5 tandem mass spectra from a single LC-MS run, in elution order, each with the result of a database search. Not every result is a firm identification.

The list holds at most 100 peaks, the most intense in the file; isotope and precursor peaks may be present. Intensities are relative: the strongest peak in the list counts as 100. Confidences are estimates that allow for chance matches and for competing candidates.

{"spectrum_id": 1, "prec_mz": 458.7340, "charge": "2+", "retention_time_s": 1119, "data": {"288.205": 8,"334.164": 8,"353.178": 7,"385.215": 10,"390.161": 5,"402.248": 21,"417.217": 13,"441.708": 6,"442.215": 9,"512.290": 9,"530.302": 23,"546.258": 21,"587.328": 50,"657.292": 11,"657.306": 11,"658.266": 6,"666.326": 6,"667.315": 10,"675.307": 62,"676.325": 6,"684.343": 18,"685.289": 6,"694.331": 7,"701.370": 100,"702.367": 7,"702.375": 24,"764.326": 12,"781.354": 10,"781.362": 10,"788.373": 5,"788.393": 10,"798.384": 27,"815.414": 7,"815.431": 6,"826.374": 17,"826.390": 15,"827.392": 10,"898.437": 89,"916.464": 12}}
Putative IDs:
1. TNNGQNLR	confident, 99%
Calculated mass: 915.4522 Da; Precursor mass error: +1.3 ppm; Explained intensity: 42%
Fragment ions:
288.21: y2
402.25: y3
530.30: y4
587.33: y5
701.37: y6
815.41: y7
684.34: y6-NH3
798.38: y7-NH3
916.46: prec
702.38: y6 iso1

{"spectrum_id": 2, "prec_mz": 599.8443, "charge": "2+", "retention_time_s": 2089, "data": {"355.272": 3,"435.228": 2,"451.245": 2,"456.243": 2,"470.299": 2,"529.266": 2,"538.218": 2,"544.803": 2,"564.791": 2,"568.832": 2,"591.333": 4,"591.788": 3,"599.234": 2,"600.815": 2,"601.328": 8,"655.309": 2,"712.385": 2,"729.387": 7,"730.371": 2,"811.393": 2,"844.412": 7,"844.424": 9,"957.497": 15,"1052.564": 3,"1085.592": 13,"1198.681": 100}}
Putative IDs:
1. IKLDQGPASAAK	probable, 90%
Calculated mass: 1197.6717 Da; Precursor mass error: +1.9 ppm; Explained intensity: 76%
Fragment ions:
729.39: y8
844.41: y9
957.50: y10
1085.59: y11
355.27: b3
470.30: b4
1052.56: b11
591.33: prec-NH3^2
1198.68: prec

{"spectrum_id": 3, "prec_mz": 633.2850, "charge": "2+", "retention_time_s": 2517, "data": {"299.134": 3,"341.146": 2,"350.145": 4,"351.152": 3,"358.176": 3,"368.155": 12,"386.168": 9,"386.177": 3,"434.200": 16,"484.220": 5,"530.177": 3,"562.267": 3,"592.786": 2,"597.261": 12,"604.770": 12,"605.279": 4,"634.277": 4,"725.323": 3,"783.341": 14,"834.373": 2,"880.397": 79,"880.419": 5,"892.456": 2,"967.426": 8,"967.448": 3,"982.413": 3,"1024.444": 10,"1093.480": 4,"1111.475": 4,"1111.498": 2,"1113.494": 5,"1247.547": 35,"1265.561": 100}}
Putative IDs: no reliable match

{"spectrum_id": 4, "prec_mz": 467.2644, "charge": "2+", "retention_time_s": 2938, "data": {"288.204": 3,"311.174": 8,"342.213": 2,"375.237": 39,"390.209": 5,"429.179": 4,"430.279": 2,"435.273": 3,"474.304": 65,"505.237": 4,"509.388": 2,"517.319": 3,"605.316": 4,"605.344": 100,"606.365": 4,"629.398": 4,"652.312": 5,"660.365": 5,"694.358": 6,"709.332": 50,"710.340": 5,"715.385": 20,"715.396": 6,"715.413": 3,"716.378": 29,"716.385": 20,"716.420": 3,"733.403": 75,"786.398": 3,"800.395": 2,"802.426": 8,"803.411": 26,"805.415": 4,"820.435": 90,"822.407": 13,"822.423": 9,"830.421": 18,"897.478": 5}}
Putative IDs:
1. LSQMVSLR	confident, 99%
Calculated mass: 932.5113 Da; Precursor mass error: +3.1 ppm; Explained intensity: 68%
Fragment ions:
288.20: y2
375.24: y3
474.30: y4
605.34: y5
733.40: y6
820.44: y7
715.40: y6-H2O
716.38: y6-NH3
802.43: y7-H2O
803.41: y7-NH3
311.17: b3-H2O

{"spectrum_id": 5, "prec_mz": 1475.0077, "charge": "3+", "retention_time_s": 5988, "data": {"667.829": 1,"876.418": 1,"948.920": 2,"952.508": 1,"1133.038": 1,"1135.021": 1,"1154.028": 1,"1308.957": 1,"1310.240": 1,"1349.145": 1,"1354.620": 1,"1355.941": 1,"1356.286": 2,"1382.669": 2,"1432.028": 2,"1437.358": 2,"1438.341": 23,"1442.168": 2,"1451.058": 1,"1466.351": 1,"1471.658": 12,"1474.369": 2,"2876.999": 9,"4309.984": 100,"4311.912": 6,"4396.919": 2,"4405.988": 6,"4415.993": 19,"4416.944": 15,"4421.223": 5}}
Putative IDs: none found

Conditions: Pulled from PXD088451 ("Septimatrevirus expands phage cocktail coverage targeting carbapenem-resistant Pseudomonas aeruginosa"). Peptides were produced with trypsin as the protease. Acquired on timsTOF HT.